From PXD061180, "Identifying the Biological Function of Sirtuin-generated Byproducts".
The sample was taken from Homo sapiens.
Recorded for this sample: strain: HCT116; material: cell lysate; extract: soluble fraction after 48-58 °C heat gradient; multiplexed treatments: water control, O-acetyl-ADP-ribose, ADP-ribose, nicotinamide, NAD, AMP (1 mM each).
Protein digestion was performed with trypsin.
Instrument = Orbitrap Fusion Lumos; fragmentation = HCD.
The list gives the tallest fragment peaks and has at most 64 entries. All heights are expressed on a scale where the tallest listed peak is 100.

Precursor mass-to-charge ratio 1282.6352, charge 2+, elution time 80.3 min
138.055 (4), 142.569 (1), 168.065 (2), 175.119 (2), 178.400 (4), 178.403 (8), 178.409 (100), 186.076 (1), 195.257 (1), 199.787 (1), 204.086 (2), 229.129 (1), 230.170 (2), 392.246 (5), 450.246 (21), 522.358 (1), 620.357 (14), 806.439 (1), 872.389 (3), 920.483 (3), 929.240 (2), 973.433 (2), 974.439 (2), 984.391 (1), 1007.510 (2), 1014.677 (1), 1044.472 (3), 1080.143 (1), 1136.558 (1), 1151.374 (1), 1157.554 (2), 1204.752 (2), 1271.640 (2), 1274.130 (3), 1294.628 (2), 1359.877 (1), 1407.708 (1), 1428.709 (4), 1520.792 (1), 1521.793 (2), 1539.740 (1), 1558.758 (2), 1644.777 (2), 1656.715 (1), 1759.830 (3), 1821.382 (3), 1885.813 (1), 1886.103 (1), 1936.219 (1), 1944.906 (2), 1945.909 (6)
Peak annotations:
175.119 → y1 +R
450.246 → y4 +GFA
872.389 → y8
973.433 → y9 +T
1044.472 → y10 +A
1157.554 → y11 +L
1428.709 → y14 +GTL
1644.777 → y16 +SE
1944.906 → y18 +WN
392.246 → b1 +(+304.21)-S
620.357 → b3 +LD
806.439 → b4 +W
920.483 → b5 +N
1007.510 → b6 +S
1136.558 → b7 +E
1294.628 → b9 +GT
1407.708 → b10 +L
1520.792 → b11 +L
229.129 → y2-NH3
1539.740 → y15-H2O
1274.130 → parent-NH3++
974.439 → y9 isotope
1521.793 → b11 isotope
Candidate: (+304.21)-SLDWNSEGTLLATGSYDGFAR (0.99)
Elemental formula: C107[13C]7H171N27[15N]2O38
Calculated monoisotopic mass: 2563.2515 Da
Mass error: +1.7 ppm
Matched intensity: 34%
Bonds covered: 13 of 20
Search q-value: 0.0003
Species: Homo sapiens
Peptide ends: one end was not made by the enzyme
Stretches of unproven order: L2-D3, G8-T9, G14-D17, G18-A20